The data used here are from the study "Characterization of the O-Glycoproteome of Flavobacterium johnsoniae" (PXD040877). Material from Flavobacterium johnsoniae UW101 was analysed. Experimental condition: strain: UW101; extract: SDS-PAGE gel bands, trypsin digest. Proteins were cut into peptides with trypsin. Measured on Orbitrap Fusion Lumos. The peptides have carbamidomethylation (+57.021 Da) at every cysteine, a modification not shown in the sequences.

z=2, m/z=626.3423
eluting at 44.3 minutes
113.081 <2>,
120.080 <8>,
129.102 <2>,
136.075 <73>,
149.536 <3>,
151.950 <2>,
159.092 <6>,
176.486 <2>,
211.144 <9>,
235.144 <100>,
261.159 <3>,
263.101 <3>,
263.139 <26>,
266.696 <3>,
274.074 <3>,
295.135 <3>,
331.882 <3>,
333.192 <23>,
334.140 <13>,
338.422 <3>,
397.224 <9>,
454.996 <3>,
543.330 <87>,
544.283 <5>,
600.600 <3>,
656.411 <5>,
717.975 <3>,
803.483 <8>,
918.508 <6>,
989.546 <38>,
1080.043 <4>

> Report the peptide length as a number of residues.
10 residues in total.

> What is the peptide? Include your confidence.
YVADFIPLWK, 99%

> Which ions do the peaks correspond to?
120.08 (imm. F), 129.10 (y1-H2O), 136.08 (imm. Y), 159.09 (imm. W), 211.14 (int(IP)), 235.14 (a2), 261.16 (int(FI)), 263.10 (int(DF)), 263.14 (b2), 333.19 (y2), 334.14 (int(ADF)), 397.22 (int(PLW)), 543.33 (y4), 656.41 (y5), 803.48 (y6), 918.51 (y7), 989.55 (y8)